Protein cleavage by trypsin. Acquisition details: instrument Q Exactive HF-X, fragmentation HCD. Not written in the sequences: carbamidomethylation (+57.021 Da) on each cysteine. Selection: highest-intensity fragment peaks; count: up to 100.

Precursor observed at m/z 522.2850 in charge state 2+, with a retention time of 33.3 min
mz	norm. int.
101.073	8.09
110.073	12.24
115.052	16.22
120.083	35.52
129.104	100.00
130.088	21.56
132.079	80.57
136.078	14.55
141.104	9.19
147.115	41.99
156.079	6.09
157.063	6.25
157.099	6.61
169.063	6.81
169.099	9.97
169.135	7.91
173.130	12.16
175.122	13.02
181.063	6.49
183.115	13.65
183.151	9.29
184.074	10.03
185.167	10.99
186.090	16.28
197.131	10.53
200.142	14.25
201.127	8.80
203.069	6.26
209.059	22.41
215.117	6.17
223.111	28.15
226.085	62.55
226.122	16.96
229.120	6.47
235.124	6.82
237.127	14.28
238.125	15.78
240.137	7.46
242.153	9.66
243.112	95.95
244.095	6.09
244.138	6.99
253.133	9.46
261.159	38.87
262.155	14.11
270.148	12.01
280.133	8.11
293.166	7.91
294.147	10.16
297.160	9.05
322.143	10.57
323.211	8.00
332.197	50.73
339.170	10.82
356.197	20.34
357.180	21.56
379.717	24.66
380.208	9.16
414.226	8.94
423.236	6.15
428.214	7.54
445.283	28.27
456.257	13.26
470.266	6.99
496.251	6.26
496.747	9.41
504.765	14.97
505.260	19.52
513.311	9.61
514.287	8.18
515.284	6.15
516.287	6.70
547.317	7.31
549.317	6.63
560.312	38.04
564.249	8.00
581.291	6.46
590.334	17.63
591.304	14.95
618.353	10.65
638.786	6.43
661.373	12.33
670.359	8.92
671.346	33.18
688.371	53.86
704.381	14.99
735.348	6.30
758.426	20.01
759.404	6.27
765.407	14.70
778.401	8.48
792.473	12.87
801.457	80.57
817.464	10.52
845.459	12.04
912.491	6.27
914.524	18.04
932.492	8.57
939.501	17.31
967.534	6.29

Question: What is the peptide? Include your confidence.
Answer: NQLQDIANK (high)

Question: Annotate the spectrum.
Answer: 101.073 is Imm-Q, 129.104 is y_1-H2O, 130.088 is y_1-NH3, 147.115 is y_1, 215.117 is a_2, 226.085 is b_2-NH3, 243.112 is b_2, 261.159 is y_2, 332.197 is y_3, 339.170 is b_3-NH3, 356.197 is b_3, 357.180 is int LQD, 445.283 is y_4, 456.257 is y_8-H2O^2+, 470.266 is int LQDI, 560.312 is y_5, 670.359 is y_6-H2O, 671.346 is y_6-NH3, 688.371 is y_6, 801.457 is y_7, 912.491 is y_8-NH3

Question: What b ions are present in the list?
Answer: b2 and b3.

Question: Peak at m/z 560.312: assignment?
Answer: The signal at m/z 560.312 corresponds to y_5, namely the last 5 residues (DIANK), charge 1+.